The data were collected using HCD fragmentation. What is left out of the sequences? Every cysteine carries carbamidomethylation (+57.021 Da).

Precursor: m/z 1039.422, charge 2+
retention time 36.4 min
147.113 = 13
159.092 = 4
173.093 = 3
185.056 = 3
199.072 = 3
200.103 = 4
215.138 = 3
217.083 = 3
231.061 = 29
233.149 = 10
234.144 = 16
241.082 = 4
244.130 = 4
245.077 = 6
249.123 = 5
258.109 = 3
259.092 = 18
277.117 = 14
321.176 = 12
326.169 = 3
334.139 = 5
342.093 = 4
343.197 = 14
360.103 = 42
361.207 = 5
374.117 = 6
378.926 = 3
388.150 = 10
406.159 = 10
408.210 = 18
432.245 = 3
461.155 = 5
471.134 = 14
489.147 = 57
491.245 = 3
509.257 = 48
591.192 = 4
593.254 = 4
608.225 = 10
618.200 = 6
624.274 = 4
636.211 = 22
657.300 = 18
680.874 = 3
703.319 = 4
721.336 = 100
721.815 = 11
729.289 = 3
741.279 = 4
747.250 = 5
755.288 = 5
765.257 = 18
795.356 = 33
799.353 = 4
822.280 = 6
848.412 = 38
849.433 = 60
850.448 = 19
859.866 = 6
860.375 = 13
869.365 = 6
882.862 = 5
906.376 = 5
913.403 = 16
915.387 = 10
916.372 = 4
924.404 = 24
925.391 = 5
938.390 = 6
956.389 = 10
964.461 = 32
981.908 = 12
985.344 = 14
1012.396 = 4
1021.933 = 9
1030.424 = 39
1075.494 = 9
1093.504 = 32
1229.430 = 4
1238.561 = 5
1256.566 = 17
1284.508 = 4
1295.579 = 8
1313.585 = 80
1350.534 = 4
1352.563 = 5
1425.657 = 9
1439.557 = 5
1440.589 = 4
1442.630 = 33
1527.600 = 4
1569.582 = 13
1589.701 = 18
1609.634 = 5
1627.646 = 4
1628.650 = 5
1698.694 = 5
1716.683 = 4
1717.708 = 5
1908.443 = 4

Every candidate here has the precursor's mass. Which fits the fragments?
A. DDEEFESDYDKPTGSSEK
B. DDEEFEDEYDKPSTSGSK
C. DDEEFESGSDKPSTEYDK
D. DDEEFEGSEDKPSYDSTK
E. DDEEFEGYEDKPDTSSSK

E fits best. Number of matched b and y ions: 16 for A, 16 for B, 15 for C, 18 for D and 27 for E.

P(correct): 99%
Ion assignments: 147.11: y1; 199.07: internal DT-H2O; 217.08: internal DT; 231.06: b2; 234.14: y2; 241.08: internal EE-H2O; 244.13: internal DK; 245.08: internal DE; 249.12: internal EF-CO; 259.09: internal EE; 277.12: internal EF; 321.18: y3; 334.14: internal FEG; 342.09: b3-H2O; 360.10: b3; 374.12: internal DEE; 388.15: internal EEF-H2O; 406.16: internal EEF; 408.21: y4; 461.16: a4; 471.13: b4-H2O; 489.15: b4; 491.25: y5-H2O; 509.26: y5; 608.23: a5; 618.20: b5-H2O; 636.21: b5; 657.30: y12++; 703.32: y7-H2O; 721.34: y7; 721.82: y13++; 747.25: b6-H2O; 765.26: b6; 795.36: y14++; 822.28: b7; 849.43: y8; 859.87: y15++; 915.39: y16-H2O++; 924.40: y16++; 964.46: y9; 981.91: y17++; 985.34: b8; 1030.42: p-H2O++; 1075.49: y10-H2O; 1093.50: y10; 1238.56: y11-H2O; 1256.57: y11; 1295.58: y12-H2O; 1313.59: y12; 1442.63: y13; 1569.58: b13; 1589.70: y14